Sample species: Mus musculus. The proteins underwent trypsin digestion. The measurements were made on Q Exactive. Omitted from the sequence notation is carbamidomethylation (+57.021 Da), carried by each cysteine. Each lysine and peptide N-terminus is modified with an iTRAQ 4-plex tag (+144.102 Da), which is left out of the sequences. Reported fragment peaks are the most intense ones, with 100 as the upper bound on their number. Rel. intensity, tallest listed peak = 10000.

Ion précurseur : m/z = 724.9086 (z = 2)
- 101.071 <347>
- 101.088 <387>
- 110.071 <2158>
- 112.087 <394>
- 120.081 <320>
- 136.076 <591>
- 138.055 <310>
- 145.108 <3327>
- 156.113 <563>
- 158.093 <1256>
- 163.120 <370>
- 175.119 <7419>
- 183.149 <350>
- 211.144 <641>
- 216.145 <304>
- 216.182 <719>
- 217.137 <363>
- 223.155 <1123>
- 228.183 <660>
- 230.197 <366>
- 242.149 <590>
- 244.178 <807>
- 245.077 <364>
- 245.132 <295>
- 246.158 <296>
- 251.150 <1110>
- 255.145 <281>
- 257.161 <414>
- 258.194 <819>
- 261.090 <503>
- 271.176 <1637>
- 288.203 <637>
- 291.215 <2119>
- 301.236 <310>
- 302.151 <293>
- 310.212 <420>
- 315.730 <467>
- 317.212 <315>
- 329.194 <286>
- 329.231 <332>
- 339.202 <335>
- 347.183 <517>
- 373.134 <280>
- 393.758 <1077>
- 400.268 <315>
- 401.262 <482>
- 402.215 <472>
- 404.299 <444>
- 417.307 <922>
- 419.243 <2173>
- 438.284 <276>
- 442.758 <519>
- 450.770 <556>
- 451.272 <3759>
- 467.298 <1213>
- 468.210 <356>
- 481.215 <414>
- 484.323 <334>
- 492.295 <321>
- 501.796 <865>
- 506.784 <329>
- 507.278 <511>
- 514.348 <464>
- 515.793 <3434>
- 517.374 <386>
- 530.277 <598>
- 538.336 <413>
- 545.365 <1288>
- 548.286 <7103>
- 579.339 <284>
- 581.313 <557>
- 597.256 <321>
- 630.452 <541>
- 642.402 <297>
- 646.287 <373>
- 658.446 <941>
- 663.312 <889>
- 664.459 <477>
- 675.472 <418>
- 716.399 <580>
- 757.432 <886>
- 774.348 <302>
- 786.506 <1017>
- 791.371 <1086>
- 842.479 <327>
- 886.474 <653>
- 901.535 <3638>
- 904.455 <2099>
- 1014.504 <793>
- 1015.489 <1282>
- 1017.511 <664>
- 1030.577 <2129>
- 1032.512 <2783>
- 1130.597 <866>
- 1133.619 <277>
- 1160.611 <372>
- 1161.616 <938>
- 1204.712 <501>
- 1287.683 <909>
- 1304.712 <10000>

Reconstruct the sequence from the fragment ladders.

Given a precursor m/z of 724.9086 and a charge of 2+, the neutral mass equals 1447.803 Da.

y ions: C-terminus first, starting mass water plus a proton (19.018):
y1 175.119: +156.101 = R
y2 288.203: +113.084 = L/I
y3 419.243: +131.040 = M
y4 548.286: +129.043 = E
y5 663.312: +115.026 = D
y6 791.371: +128.059 = Q
y7 904.455: +113.084 = L/I
y8 1032.512: +128.057 = Q
Gap between the last y ion and the whole peptide (MH+): 416.30 = K(+144.10) with the terminal +144.10

The b series is read from the N-terminus and starts from a proton (1.007):
b1 417.307: +416.300 = K(+144.10) with the terminal +144.10
b2 545.365: +128.058 = Q
b3 658.446: +113.081 = L/I
b4 786.506: +128.060 = Q
b5 901.535: +115.029 = D
b6 1030.577: +129.042 = E
b7 1161.616: +131.039 = M
From the last b ion to the whole peptide (MH+ - H2O): 269.18 = possibly L/I + R

We match the spectrum to KQLQDEMLR, calculated mass 1447.806 Da. These steps cannot tell L from I.

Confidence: confident, 99%
Fragment assignments: immonium Q 101.071, immonium R-17 112.087, cleaved tag 145.108, y1-17 158.093, y1 175.119, ML-28 internal 217.137, QL internal 242.149, DE internal 245.077, ML internal 245.132, EM internal 261.090, y2-17 271.176, y2 288.203, QDE internal 373.134, b4^2 393.758, y3-17 402.215, b1 417.307, y3 419.243, b5-17^2 442.758, b5^2 451.272, b6-18^2 506.784, b6-17^2 507.278, b6^2 515.793, a2 517.374, y4-18 530.277, b2 545.365, y4 548.286, b7^2 581.313, a3 630.452, y5-17 646.287, b3 658.446, y5 663.312, prec-17^2 716.399, y6-17 774.348, b4 786.506, y6 791.371, b5 901.535, y7 904.455, y8-18 1014.504, y8-17 1015.489, b6 1030.577, y8 1032.512, a7 1133.619, b7 1161.616